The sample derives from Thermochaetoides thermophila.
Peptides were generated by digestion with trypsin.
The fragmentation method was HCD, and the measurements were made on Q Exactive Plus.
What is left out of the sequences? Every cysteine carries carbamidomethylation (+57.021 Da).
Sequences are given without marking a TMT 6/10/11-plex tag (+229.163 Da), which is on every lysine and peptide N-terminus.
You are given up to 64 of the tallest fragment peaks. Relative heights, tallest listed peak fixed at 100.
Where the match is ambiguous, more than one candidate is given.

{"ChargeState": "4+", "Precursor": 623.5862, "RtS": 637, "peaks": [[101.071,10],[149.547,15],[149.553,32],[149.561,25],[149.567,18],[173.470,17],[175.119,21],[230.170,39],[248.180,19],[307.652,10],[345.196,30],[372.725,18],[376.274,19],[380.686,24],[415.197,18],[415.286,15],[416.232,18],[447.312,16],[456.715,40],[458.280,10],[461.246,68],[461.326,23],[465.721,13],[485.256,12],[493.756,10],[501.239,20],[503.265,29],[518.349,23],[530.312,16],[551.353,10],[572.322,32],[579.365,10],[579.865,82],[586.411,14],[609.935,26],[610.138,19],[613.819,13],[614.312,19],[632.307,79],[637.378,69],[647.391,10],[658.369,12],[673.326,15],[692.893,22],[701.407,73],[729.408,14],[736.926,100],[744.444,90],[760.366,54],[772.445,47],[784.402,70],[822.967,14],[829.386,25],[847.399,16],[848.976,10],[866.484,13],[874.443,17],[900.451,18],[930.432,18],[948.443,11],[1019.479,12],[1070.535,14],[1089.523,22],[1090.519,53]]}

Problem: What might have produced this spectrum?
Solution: DASEQSTAAQDGKPEAAK (99%)

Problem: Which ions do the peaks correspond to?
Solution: 376.27 y1 +K, 447.31 y2 +A, 518.35 y3 +A, 647.39 y4 +E, 744.44 y5 +P, 372.73 y5++, 551.35 y6++ +K, 579.87 y7++ +G, 637.38 y8++ +D, 701.41 y9++ +Q, 736.93 y10++ +A, 772.45 y11++ +A, 822.97 y12++ +T, 866.48 y13++ +S, 345.20 b1 +D, 416.23 b2 +A, 503.27 b3 +S, 632.31 b4 +E, 760.37 b5 +Q, 847.40 b6 +S, 948.44 b7 +T, 1019.48 b8 +A, 1090.52 b9 +A, 874.44 b13++, 692.89 y9-NH3++, 485.26 b3-H2O, 829.39 b6-H2O, 930.43 b7-H2O, 415.29 internal GK, 530.31 internal DGK, 658.37 internal QDGK, 101.07 Q immonium, 230.17 intact tag

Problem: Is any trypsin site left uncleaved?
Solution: The peptide contains none.